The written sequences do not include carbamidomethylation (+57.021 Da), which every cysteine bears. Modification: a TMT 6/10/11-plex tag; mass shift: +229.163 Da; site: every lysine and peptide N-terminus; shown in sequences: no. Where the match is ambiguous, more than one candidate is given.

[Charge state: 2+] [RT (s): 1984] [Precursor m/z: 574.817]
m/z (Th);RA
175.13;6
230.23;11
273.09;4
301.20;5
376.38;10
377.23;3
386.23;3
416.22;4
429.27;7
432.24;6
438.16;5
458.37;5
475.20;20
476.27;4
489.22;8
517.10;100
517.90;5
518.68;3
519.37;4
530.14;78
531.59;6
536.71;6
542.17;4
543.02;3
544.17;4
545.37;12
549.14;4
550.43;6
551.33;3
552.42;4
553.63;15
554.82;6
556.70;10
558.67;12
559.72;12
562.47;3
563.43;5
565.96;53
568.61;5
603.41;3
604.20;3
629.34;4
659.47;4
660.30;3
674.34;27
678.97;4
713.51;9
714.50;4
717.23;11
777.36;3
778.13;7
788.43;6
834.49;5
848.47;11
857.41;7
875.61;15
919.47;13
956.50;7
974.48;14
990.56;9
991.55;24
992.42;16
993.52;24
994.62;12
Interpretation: AMLENSVR
Estimated confidence: 0.99
Mods: only the fixed ones
Chemical formula: C45[13C]4H86N13[15N]O15S
Bond coverage: 7 of 7
Source protein: PH-interacting protein (Phip, Q8VDD9)
Location: 1543-1550
Species: Mus musculus
Residues whose order the peaks leave open: none
Annotated peaks: 175.13 y1, 475.20 y4, 717.23 y6, 848.47 y7, 301.20 b1, 432.24 b2, 545.37 b3, 674.34 b4, 788.43 b5, 875.61 b6, 974.48 b7, 857.41 b6-H2O, 956.50 b7-H2O, 273.09 a1, 517.10 a3, 565.96 p-H2O++, 476.27 y4 iso1

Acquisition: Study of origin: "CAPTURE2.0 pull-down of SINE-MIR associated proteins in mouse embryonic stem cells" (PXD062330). Sample origin: Mus musculus. The sample: strain: embryonic stem cells; material: cells; extract: CAPTURE2.0 biotin pull-down (biotinylated dCas9 with MIR-targeting sgRNAs). Cleavage enzyme: trypsin. MS instrument: Orbitrap Eclipse | fragmentation: CID. Fragment m/z values are accurate only to about 0.5.